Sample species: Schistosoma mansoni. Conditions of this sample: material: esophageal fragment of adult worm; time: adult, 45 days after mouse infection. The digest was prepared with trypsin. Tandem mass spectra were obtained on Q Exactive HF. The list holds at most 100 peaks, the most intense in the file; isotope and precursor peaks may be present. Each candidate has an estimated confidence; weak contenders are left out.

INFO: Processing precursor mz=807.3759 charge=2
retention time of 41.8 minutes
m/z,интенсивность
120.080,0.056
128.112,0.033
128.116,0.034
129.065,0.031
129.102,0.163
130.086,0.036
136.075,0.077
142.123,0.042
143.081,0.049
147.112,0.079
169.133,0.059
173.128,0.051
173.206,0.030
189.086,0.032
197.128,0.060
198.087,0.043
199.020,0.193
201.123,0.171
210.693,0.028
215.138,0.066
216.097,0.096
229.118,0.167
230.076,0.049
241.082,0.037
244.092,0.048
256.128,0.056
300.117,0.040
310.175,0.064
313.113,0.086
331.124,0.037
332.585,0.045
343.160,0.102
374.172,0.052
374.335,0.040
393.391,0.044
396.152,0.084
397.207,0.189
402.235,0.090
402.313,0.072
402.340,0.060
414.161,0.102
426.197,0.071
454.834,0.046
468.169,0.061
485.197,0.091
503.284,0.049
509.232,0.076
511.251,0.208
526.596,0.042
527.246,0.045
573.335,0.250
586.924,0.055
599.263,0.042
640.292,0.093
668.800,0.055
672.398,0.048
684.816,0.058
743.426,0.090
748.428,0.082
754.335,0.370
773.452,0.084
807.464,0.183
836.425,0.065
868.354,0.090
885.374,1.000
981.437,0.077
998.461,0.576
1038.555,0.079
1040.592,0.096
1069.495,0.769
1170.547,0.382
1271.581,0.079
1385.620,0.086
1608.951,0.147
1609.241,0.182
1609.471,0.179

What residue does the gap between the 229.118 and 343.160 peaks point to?
A residue mass of 114.043, that of asparagine (N), matches the observed gap of 114.042.

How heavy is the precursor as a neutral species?
The neutral mass is 1612.737 Da, from (m/z − 1.00728) × 2.

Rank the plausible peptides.
IDNTTAIMNENSYK
Posterior probability: 99%

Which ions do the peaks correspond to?
y1-18 at 129.102 | y1-17 at 130.086 | immonium Y at 136.075 | y1 at 147.112 | int. NT-18 at 198.087 | a2 at 201.123 | int. NT at 216.097 | b2 at 229.118 | int. DN at 230.076 | int. NE at 244.092 | y2 at 310.175 | int. DNT-18 at 313.113 | int. DNT at 331.124 | b3 at 343.160 | y3 at 397.207 | b4-18 at 426.197 | y4 at 511.251 | b5-18 at 527.246 | b6-17 at 599.263 | y5 at 640.292 | y6 at 754.335 | y7-17 at 868.354 | y7 at 885.374 | y8-17 at 981.437 | y8 at 998.461 | y9 at 1069.495 | y10 at 1170.547 | y11 at 1271.581 | y12 at 1385.620

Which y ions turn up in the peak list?
y1, y2, y3, y4, y5, y6, y7, y8, y9, y10, y11 and y12.

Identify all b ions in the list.
b2 and b3.

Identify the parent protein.
CLASP_N domain-containing protein (A0A3Q0KPP7), residues 421 to 434.